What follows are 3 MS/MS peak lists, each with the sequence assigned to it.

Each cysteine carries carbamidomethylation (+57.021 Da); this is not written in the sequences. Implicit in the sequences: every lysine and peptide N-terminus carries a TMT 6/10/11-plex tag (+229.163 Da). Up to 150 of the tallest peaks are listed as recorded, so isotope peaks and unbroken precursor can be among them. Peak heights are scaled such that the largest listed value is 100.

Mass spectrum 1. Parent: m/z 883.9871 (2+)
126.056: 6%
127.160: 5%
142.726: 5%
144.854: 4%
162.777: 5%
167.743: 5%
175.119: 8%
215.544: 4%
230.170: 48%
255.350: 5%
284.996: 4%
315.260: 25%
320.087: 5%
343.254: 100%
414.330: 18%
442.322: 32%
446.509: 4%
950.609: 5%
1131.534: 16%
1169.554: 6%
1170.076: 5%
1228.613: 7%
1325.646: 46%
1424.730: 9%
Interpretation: LVPPPEETYSLHR - very likely
Backbone bonds with an ion: 4 of 12
Interpreted peaks: b1 = 343.254, intact tag = 230.170, y11 = 1325.646, b2 = 442.322, a1 = 315.260, a2 = 414.330, y9 = 1131.534, y12 = 1424.730, y1 = 175.119

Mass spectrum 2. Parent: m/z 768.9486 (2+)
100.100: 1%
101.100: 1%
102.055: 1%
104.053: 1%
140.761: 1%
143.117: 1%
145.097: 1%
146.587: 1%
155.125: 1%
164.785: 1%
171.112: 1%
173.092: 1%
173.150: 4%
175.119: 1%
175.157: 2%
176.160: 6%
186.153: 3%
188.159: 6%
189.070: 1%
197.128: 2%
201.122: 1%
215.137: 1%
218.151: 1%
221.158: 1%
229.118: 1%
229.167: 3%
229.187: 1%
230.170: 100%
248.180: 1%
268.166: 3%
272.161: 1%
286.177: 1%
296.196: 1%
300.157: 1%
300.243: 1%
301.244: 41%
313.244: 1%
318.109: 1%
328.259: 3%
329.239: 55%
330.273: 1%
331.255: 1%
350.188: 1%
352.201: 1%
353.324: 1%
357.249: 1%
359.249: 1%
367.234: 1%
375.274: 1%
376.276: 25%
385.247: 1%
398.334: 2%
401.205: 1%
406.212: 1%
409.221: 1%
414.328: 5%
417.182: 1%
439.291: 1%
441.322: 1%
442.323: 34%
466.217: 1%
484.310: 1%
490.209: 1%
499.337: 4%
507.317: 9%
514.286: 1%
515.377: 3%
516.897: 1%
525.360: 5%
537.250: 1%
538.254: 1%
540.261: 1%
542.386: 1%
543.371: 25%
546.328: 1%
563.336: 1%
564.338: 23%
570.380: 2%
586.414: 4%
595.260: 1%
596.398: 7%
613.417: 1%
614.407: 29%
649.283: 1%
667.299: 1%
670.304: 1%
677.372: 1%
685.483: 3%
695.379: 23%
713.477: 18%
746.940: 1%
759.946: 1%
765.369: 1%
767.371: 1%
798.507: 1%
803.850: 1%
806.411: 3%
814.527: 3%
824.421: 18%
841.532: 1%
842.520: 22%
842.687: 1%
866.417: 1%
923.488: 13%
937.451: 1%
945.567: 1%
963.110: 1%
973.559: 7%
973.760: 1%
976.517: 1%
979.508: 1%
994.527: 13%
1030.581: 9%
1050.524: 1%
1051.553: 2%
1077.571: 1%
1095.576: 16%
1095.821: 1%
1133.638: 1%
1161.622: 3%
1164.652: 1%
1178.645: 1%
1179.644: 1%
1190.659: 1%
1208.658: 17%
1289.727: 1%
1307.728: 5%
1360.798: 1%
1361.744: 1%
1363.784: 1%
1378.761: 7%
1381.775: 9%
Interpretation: VLTAVEMGMK - near certain
Backbone bonds with an ion: 9 of 9
Interpreted peaks: intact tag = 230.170, b1 = 329.239, a1 = 301.244, b2 = 442.323, b4 = 614.407, b3 = 543.371, y1 = 376.276, y4 = 695.379, y3 = 564.338, b6 = 842.520, b5 = 713.477, y5 = 824.421, y9 = 1208.658, y8 = 1095.576, y7 = 994.527, y6 = 923.488, y2 = 507.317, b8 = 1030.581, b7 = 973.559, b4-H2O = 596.398, a2 = 414.328, b3-H2O = 525.360, a4 = 586.414, a5 = 685.483, int. LTA-H2O = 268.166, y5-H2O = 806.411, a3 = 515.377, a6 = 814.527, b9 = 1161.622, int. LT-H2O = 197.128, y8-H2O = 1077.571, y9-H2O = 1190.659, int. LTAV = 385.247, int. VE = 229.118, precursor-H2O^2 = 759.946, int. TAVE = 401.205, int. LTA = 286.177, immonium M = 104.053, int. AV = 171.112, int. TA = 173.092, int. TAV = 272.161, y1-NH3 = 359.249, a7 = 945.567, int. AVE = 300.157, int. AV-CO = 143.117, int. MG = 189.070, int. VEMG = 417.182, int. EMG = 318.109, y3-H2O = 546.328, immonium E = 102.055, y7-H2O = 976.517, int. VE-CO = 201.122, int. LT = 215.137, int. TA-CO = 145.097, y4-H2O = 677.372

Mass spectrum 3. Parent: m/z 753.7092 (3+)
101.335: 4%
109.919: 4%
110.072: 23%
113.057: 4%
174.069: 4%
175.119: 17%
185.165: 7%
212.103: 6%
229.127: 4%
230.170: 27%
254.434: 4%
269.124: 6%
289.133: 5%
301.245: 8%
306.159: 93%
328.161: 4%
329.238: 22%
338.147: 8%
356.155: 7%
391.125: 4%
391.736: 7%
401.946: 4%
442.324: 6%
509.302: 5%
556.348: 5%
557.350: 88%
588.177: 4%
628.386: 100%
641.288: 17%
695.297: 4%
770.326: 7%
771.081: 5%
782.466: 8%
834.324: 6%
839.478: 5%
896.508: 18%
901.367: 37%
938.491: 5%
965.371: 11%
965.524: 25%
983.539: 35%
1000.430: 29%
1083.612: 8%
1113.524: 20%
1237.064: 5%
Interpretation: VLDAPGGGSVLVMEHM(ox)DMR - very likely; or VLDAPGGGSVLVM(ox)EHMDMR - long shot
Backbone bonds with an ion: 12 of 18
Interpreted peaks under the best match: b4 = 628.386, y2 = 306.159, b3 = 557.350, y7-CH4SO = 901.367, b9 = 983.539, y8-CH4SO = 1000.430, intact tag = 230.170, b9-H2O = 965.524, immonium H = 110.072, b1 = 329.238, y9-CH4SO = 1113.524, b8 = 896.508, y5-CH4SO = 641.288, y1 = 175.119, y7 = 965.371, b6 = 782.466, a1 = 301.245, y6-CH4SO = 770.326, int. PGGGS = 356.155, int. PGG = 212.103, y6 = 834.324, b2 = 442.324, int. PGGG = 269.124, y2-NH3 = 289.133, b7 = 839.478

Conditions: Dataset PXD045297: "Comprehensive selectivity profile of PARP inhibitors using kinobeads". Sample from Homo sapiens. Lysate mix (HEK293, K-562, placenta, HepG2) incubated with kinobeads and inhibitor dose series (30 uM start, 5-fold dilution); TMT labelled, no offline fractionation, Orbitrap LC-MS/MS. The protease used was trypsin.